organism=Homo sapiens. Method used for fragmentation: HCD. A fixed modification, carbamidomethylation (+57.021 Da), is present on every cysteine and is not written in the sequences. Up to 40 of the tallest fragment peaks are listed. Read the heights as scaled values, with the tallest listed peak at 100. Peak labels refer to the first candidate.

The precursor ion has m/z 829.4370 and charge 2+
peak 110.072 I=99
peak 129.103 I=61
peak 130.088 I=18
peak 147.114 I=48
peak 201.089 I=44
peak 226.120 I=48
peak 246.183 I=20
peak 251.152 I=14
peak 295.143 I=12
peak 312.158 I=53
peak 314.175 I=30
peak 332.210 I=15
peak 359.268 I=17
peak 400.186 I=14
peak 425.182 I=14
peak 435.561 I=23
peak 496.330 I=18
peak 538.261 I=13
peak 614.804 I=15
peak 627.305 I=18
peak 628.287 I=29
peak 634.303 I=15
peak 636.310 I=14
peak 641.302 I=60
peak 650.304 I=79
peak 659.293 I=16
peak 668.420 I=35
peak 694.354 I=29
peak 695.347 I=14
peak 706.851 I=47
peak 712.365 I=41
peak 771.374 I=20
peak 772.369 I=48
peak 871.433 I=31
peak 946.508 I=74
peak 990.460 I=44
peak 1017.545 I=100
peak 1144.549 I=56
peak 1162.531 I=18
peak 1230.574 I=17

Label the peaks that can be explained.
  147.114 y1
  246.183 y2
  359.268 y3
  496.330 y4
  668.420 y6
  946.508 y8
  1017.545 y9
  712.365 b6
  990.460 b8
  1162.531 b10
  650.304 b11^2+
  706.851 b12^2+
  129.103 y1-H2O
  130.088 y1-NH3
  694.354 b6-H2O
  695.347 b6-NH3
  1144.549 b10-H2O
  641.302 b11-H2O^2+
  251.152 internal-HL
  425.182 internal-DATH
  110.072 imm H

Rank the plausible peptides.
[Gln->pyro-Glu]-QSKWKAYDATHLVK
Posterior probability: 90%

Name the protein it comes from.
S-formylglutathione hydrolase (ESD, P10768), residues 196 to 209.

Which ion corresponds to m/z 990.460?
What appears at m/z 990.460 is b8, namely the first 8 residues (QSKWKAYD), charge 1+.

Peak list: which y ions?
y1, y2, y3, y4, y6, y8 and y9.

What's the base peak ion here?
That peak, m/z 1017.545, is y9: the last 9 residues (AYDATHLVK), charge 1+.